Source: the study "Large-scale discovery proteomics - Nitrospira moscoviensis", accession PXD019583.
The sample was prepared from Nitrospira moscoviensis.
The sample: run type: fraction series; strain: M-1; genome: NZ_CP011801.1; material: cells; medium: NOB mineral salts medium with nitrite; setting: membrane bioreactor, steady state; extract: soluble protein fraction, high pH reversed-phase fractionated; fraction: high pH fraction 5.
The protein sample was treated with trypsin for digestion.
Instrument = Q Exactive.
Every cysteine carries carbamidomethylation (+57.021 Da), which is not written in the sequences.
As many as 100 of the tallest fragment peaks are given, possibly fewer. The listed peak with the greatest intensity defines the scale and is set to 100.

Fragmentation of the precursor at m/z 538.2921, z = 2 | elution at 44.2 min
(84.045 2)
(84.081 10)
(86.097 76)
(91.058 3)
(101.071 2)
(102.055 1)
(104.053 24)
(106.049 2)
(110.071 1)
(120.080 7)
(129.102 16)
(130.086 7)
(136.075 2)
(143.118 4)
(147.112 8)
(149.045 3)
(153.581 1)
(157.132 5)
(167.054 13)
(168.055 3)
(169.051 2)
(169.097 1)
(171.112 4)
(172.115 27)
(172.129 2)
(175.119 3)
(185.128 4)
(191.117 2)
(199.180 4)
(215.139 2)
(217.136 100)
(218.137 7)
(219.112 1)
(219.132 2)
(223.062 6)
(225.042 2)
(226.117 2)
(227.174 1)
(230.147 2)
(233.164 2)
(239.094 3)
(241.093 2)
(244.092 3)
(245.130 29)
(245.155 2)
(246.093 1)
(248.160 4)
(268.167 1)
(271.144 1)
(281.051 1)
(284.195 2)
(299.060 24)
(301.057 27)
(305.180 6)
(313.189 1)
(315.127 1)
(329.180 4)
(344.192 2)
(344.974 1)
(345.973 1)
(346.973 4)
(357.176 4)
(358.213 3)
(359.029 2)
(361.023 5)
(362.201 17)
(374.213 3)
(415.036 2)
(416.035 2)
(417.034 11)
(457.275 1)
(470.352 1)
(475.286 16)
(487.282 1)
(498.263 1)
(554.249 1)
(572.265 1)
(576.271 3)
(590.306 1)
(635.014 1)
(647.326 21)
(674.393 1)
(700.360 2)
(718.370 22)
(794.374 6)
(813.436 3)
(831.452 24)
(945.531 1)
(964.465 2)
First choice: MILAGDIGGTK
How sure: 0.99
Molecular formula: C46H82N12O15S | Calculated mass: 1074.5743 Da | Mass error: -4.4 ppm | Cleavages seen: 9 of 10 | From protein: Glucokinase (glk, A0A0K2G7X1) | Location: 1-11 | Measured neutral mass: 1074.570 Da | Order not fixed by the main ion series: M1-I2
Identified fragments: 147.112 y1 +K, 248.160 y2 +T, 305.180 y3 +G, 362.201 y4 +G, 475.286 y5 +I, 590.306 y6 +D, 647.326 y7 +G, 718.370 y8 +A, 831.452 y9 +L, 245.130 b2 +MI, 358.213 b3 +L, 129.102 y1-H2O, 130.086 y1-NH3, 230.147 y2-H2O, 344.192 y4-H2O, 457.275 y5-H2O, 700.360 y8-H2O, 813.436 y9-H2O, 217.136 a2, 157.132 int. LA-CO, 185.128 int. LA, 199.180 int. IL-CO, 227.174 int. IL, 244.092 int. AGD, 329.180 int. IGGT, 357.176 int. LAGD, 84.081 imm K-NH3, 86.097 imm L/I, 104.053 imm M, 218.137 a2 13C
Probable second peptide in the scan: LGLFASDQAR, 2+, precursor 539.29. Ions: 171.112 b2, 175.119 y1, 284.195 b3, 374.213 y3, 576.271 y5, 794.374 y7